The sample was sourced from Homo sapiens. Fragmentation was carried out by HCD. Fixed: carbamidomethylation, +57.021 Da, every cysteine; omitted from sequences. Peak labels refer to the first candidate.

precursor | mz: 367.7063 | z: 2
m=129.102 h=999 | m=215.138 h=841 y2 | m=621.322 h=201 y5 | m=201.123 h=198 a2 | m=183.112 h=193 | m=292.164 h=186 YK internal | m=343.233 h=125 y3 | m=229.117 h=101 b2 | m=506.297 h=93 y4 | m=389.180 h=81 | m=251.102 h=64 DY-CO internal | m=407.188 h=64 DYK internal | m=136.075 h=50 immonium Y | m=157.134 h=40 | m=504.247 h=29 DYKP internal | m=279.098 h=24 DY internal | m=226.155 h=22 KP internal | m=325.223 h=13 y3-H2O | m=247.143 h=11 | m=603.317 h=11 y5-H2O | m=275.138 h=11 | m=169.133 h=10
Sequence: LDYKPV (very high)
PTMs: none
Calculated monoisotopic mass: 733.4010 Da
Error: -4.1 ppm
Explained intensity: 60%
Bond coverage: 4 of 5
Species: Homo sapiens
Observed mass: 733.398 Da